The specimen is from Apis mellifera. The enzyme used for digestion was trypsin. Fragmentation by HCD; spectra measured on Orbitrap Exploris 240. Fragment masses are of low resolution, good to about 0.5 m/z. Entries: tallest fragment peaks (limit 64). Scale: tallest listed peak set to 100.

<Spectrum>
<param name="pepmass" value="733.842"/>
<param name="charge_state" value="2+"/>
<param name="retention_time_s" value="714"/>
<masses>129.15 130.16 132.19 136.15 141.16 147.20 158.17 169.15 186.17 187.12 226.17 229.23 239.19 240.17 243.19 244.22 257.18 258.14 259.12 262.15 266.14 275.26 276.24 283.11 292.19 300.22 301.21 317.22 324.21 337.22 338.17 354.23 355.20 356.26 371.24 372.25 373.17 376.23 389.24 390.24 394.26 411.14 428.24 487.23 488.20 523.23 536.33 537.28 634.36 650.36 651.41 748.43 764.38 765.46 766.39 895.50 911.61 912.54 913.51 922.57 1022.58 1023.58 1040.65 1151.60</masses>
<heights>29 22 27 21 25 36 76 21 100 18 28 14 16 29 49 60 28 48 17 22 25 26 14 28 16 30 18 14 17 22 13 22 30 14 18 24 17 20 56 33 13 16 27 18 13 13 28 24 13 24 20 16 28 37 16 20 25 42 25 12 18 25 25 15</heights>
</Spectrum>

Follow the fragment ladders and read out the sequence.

Converting the precursor at m/z 733.842 (2+) to neutral mass gives 1465.669 Da.

y series, read from the C-terminus, starting from water plus a proton (19.018):
y1 147.20: +128.18 = K/Q
y2 275.26: +128.06 = K/Q
y3 389.24: +113.98 = N
y4 536.33: +147.09 = F
y5 650.36: +114.03 = N
y6 764.38: +114.02 = N
y7 911.61: +147.23 = F
MH+ - last y ion: 555.07 = residues not identified by this step

From the N-terminus, the b series, with one proton (1.007) as its origin:
b2 186.17: +185.16 = possibly A + N, or G + K/Q
b3 300.22: +114.05 = N
b4 428.24: +128.02 = K/Q

Across the two ladders, b 428.24 to the complement of y 911.61: 127.83 = K/Q

So far the sequence reads [185.16]N(K/Q)(K/Q)FNNFN(K/Q)(K/Q), with masses in place of the unread parts.

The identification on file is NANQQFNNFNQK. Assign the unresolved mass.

NA accounts for the 185.16 gap (calc. 185.080).
The peptide's calculated mass is 1465.670 Da.

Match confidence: near certain
Matched peaks: 129.15 -> y1-H2O, 147.20 -> y1, 158.17 -> a2, 169.15 -> b2-NH3, 186.17 -> b2, 257.18 -> y2-H2O, 275.26 -> y2, 283.11 -> b3-NH3, 300.22 -> b3, 371.24 -> y3-H2O, 372.25 -> y3-NH3, 389.24 -> y3, 411.14 -> b4-NH3, 428.24 -> b4, 536.33 -> y4, 650.36 -> y5, 764.38 -> y6, 911.61 -> y7, 1022.58 -> y8-NH3